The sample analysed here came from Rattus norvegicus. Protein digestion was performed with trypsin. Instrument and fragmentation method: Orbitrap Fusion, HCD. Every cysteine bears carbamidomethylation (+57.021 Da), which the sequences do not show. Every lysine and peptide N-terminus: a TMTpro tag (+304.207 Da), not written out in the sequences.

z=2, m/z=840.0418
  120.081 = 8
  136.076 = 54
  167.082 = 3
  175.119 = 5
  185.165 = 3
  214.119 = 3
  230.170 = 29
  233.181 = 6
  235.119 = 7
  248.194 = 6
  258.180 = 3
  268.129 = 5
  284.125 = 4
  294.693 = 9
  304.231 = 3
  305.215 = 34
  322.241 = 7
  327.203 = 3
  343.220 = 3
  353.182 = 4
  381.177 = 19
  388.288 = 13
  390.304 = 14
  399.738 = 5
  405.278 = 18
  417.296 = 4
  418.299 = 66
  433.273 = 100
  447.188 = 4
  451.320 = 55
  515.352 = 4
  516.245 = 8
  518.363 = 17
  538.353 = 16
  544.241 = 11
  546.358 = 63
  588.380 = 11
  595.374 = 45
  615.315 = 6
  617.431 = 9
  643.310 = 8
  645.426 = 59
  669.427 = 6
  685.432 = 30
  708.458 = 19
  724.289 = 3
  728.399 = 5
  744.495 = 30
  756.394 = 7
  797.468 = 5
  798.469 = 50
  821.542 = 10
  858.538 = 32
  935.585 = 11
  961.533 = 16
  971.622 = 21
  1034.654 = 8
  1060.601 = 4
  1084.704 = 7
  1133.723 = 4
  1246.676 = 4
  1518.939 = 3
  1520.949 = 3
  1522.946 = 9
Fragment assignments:
451.320 y1
538.353 y2
595.374 y3
708.458 y4
821.542 y5
935.585 y6
1034.654 y7
1133.723 y8
433.273 b1
546.358 b2
645.426 b3
744.495 b4
858.538 b5
971.622 b6
1084.704 b7
405.278 a1
518.363 a2
617.431 a3
214.119 internal VN
327.203 internal VNL
305.215 whole tag
Interpretation: QIVVNLLGSK, probability 0.99
Modified residues: only the fixed ones
Calculated monoisotopic mass: 1678.0638 Da
Precursor error: +3.1 ppm
Matched intensity: 54%
Species: Rattus norvegicus
Precursor neutral mass: 1678.069 Da
Order not shown by the fragments: none
Probable co-eluting peptide: LPPGEYVLVPSTFEPHK, 3+, precursor 840.15. Ions: b2 515.352, y2 588.380, b4 669.427, y3 685.432, b5 798.469, b6 961.533, b7 1060.601, y8 1246.676